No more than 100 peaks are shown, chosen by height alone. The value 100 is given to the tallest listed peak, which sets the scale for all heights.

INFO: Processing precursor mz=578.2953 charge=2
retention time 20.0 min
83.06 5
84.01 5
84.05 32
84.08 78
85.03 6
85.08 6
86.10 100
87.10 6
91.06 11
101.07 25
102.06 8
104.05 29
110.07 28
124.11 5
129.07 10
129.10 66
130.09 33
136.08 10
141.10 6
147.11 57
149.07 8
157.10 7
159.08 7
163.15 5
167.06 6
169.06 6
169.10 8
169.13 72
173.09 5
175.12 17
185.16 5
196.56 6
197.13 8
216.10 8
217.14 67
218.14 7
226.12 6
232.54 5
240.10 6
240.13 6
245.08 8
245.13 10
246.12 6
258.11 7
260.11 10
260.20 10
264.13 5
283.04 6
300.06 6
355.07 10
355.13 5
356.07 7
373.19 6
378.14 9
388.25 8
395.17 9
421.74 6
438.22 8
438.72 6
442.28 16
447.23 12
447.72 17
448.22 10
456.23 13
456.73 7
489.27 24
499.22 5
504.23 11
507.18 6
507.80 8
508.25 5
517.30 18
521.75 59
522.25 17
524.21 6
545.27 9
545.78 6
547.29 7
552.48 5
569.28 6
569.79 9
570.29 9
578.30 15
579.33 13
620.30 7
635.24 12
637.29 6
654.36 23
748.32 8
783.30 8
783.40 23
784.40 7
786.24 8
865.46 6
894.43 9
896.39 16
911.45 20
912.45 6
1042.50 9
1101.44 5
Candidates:
- IMQEHEQIK - 0.99
Modified residues: none; Calculated monoisotopic mass: 1154.5754 Da; Mass error: +0.6 ppm; Intensity explained: 64%; Bonds covered: 8 of 8; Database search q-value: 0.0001; Protein match: Eukaryotic translation initiation factor 3 subunit A (EIF3A, A0A671XTV4); Residues: 624-632; Taxon: Sparus aurata
Explained peaks: Imm-L/I = 86.10 | Imm-K-NH3 = 84.08 | a_2 = 217.14 | y_1-H2O = 129.10 | y_8^2 = 521.75 | y_1 = 147.11 | y_1-NH3 = 130.09 | Imm-E-H2O = 84.05 | Imm-M = 104.05 | Imm-H = 110.07 | Imm-Q = 101.07 | y_6 = 783.40 | y_5 = 654.36 | y_7 = 911.45 | y_4 = 517.30 | y_8^2 M+1 = 522.25 | y_7-NH3^2 = 447.72 | b_7 = 896.39 | precursor^2 = 578.30 | y_7^2 = 456.23 | y_7-H2O^2 = 447.23 | y_7-NH3^2 M+1 = 448.22 | b_2 = 245.13 | internal MQ = 260.11 | y_2 = 260.20 | y_7-NH3 = 894.43 | precursor-NH3^2 = 569.79 | internal QEH = 395.17 | precursor-NH3^2 M+1 = 570.29 | y_8 = 1042.50 | y_3 = 388.25 | Imm-E = 102.06 | a_2 M+1 = 218.14 | y_7^2 M+1 = 456.73 | y_6 M+1 = 784.40 | internal QE = 258.11 | internal QEHE = 524.21 | internal QE-H2O = 240.10 | Imm-K-NH3 M+1 = 85.08 | Imm-L/I M+1 = 87.10 | b_3 = 373.19 | internal HEQI = 508.25

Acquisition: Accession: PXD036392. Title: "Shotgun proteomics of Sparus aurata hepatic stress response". Taxon: Sparus aurata. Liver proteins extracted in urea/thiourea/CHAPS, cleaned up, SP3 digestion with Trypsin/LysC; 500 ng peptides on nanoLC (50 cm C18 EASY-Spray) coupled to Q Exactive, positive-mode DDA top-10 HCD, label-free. Experimental condition: material: liver; trial: overcrowding; time: 54 days. The proteins had been digested by trypsin. Run on Q Exactive.